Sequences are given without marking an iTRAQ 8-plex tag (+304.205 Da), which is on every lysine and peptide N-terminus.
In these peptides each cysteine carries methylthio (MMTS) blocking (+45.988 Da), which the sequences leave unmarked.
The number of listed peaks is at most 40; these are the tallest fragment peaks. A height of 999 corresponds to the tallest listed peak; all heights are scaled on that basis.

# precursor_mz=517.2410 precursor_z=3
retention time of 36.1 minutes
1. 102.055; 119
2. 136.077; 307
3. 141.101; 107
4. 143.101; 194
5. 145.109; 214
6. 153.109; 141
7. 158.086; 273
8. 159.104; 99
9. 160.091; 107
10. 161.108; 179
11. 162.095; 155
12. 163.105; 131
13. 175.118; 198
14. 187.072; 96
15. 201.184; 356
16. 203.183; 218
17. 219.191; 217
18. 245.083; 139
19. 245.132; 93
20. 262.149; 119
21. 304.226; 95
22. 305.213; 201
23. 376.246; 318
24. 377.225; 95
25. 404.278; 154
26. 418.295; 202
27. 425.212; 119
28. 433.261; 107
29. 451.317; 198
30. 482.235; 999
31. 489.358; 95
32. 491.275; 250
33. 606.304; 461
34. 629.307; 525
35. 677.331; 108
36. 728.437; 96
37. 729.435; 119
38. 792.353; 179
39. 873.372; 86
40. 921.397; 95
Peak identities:
482.235 y4
629.307 y5
606.304 b3
376.246 b1
136.077 immonium Y
491.275 b2
305.213 whole tag
175.118 y1
792.353 b5
262.149 y2
425.212 y3
102.055 immonium E
677.331 b4
187.072 internal DA
921.397 b6
873.372 y7
Sequence: ADDADEFGYSR
Conf.: 0.99
Modified residues: only the fixed ones; Calculated monoisotopic mass: 1548.6999 Da; Precursor error: +0.8 ppm; Matched intensity: 52%; Cleavages seen: 10 of 10; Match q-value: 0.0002; Source protein: Staphylococcal nuclease domain-containing protein 1 (SND1, Q7KZF4); Protein's organism: Homo sapiens; Order not shown by the fragments: none

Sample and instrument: This one is from Homo sapiens. Conditions of this sample: strain: Calu-3; material: cells. The peptides result from digestion with trypsin. Mass spectrometer used: TripleTOF 5600.